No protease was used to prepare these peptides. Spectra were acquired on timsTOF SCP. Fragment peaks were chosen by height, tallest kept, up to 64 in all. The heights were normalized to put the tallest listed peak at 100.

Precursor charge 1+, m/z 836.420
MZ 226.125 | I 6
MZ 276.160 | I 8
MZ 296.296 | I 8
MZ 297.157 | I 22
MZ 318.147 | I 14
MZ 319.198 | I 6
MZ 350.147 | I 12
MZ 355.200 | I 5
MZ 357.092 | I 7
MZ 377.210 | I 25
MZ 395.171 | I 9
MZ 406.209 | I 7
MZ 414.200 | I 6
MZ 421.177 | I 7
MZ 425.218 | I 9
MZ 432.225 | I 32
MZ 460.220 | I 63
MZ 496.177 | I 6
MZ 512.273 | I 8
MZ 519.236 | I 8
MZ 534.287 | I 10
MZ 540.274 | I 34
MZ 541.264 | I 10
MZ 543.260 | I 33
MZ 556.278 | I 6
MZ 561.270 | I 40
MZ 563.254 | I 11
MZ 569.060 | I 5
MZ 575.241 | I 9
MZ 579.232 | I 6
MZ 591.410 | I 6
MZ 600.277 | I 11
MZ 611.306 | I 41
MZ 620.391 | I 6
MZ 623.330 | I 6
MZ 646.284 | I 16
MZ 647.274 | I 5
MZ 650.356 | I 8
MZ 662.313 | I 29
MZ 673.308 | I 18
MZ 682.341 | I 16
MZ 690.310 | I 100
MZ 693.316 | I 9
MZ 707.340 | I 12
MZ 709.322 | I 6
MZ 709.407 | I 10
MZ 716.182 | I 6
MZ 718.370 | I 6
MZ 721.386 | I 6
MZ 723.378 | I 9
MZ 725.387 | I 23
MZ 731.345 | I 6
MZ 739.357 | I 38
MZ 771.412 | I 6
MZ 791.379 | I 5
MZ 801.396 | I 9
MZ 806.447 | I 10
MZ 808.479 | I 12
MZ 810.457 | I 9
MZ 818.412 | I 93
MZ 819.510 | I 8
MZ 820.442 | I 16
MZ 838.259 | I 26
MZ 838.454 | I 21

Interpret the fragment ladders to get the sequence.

Precursor m/z = 836.420, charge = 1+, neutral mass = 835.413 Da.

The y-ion series, read from the C-terminus, with a start of 19.018 (water plus a proton):
y2 276.160: +257.142 = possibly E + K, or R + T
y3 377.210: +101.050 = T
y4 540.274: +163.064 = Y
y5 611.306: +71.032 = A
y6 682.341: +71.035 = A
y7 739.357: +57.016 = G
Intact peptide (MH+) less the final y ion: 97.06 = P

From a start of one proton (1.007), the b ions read from the N-terminal end:
b(n) 226.125: +225.118 = possibly P + Q
b(n) 297.157: +71.032 = A
b(n) 460.220: +163.063 = Y
b(n) 561.270: +101.050 = T
b(n) 690.310: +129.040 = E
From the last b ion up to MH+ less water: 128.10 = K

The match is the peptide PGAAYTEK. Its calculated mass is 835.408 Da.

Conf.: firm
Ion assignments: b7 690.310; precursor-H2O 818.412; b5 460.220; y5 611.306; b6 561.270; y7 739.357; y4 540.274; b6-H2O 543.260; a5 432.225; a7 662.313; y3 377.210; b4 297.157; y6 682.341; y2 276.160; b3 226.125